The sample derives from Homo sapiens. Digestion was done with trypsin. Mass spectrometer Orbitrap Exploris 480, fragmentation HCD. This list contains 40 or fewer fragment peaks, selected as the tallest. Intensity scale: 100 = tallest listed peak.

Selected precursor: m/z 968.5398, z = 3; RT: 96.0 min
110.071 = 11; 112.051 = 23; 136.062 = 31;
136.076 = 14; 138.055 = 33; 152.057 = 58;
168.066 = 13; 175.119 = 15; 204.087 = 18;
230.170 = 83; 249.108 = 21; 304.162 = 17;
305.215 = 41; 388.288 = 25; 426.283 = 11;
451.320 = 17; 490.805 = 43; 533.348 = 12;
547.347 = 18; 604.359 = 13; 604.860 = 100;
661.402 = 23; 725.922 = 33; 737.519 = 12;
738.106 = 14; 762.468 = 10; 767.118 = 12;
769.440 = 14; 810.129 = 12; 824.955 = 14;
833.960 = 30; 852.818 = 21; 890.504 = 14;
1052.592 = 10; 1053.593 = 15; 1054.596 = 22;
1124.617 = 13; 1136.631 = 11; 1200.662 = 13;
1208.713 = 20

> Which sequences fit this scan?
(+304.21)-K(+304.21)NEIDLESELK(+304.21)SEQVTE
Match confidence: very strong

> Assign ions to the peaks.
604.860 b5^2, 490.805 b3^2, 305.215 cleaved tag, 725.922 b7^2, 833.960 b9^2, 661.402 b6^2, 249.108 y2, 1208.713 b5, 547.347 b4^2, 890.504 b10^2, 769.440 b8^2, 824.955 b9-H2O^2, 1124.617 y7, 737.519 b1, 426.283 b2^2, 762.468 internal SELK(+304.21)

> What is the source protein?
Isoform 3 of Mannan-binding lectin serine protease 1 (MASP1, P48740-3), residues 364 to 380.